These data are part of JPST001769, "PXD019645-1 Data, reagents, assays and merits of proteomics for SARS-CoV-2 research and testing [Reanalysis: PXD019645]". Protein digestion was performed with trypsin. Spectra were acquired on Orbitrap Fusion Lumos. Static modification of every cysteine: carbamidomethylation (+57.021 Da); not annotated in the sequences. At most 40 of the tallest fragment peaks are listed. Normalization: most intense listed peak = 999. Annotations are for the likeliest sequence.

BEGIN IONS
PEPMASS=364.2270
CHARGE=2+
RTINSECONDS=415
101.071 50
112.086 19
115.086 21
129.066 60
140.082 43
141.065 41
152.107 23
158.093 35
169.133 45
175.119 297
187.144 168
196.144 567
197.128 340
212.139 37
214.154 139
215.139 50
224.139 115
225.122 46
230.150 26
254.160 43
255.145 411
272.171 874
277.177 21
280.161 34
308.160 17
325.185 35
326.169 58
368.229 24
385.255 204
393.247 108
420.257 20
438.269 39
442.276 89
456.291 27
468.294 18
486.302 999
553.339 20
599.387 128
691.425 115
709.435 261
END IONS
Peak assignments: {"175.119": "y1", "272.171": "y2", "385.255": "y3", "486.302": "y4", "599.387": "y5", "129.066": "b2", "158.093": "y1-NH3", "254.160": "y2-H2O", "255.145": "y2-NH3", "368.229": "y3-NH3", "468.294": "y4-H2O", "224.139": "b3-H2O", "325.185": "b4-H2O", "438.269": "b5-H2O", "101.071": "a2", "214.154": "a3", "187.144": "internal IT-CO", "197.128": "internal IT-H2O", "215.139": "internal IT", "112.086": "R-NH3 immonium"}
Possible sequences: {"AGITIPR": "very high"}
Calculated monoisotopic mass: 726.4388 Da
Precursor error: +0.9 ppm
Explained intensity: 71%
Bond coverage: 5 of 6
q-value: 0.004
Measured neutral mass: 726.439 Da
Residues whose order the peaks leave open: A1-G2